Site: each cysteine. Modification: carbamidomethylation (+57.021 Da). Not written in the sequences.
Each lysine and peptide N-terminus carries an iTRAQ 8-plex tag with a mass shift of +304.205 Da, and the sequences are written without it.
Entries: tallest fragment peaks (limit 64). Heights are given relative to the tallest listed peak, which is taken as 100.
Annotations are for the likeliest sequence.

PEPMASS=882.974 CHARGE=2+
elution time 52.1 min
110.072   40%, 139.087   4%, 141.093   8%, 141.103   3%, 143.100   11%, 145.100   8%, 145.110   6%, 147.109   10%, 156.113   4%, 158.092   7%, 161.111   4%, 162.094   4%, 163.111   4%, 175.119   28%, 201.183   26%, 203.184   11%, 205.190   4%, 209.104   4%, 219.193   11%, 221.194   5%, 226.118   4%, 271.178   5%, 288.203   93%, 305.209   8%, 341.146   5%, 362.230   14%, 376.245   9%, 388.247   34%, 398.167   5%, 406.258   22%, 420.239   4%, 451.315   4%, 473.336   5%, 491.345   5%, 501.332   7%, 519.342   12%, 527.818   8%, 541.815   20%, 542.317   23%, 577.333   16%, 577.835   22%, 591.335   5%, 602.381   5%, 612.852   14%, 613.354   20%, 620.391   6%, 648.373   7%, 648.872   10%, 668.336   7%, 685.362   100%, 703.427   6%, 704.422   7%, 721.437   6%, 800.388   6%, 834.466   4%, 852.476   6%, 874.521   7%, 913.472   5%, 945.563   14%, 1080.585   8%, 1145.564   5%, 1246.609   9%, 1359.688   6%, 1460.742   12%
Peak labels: 175.119 (y1 +R), 288.203 (y2 +L), 685.362 (y6), 800.388 (y7 +D), 913.472 (y8 +I), 1145.564 (y10 +TM), 1246.609 (y11 +T), 1359.688 (y12 +I), 406.258 (b1 +T), 519.342 (b2 +I), 620.391 (b3 +T), 721.437 (b4 +T), 852.476 (b5 +M), 1080.585 (b7 +ID), 158.092 (y1-NH3), 271.178 (y2-NH3), 668.336 (y6-NH3), 501.332 (b2-H2O), 602.381 (b3-H2O), 703.427 (b4-H2O), 834.466 (b5-H2O), 491.345 (a2), 226.118 (PQ internal), 341.146 (PQD internal), 398.167 (DGPQ internal)
Rank 1: TITTMIDGPQDLR
Reliability: very high
Modifications: only the fixed ones
Chemical formula: C68[13C]7H129N20[15N]O25S
Explained intensity: 46%
Taxon: Homo sapiens
Measured neutral mass: 1763.933 Da
Order not fixed by the main ion series: G8-D11

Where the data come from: Sample from Homo sapiens. Sample details: material: uterosacral ligament connective tissue. The peptides come from proteins digested with trypsin. Tandem mass spectra were obtained on Q Exactive.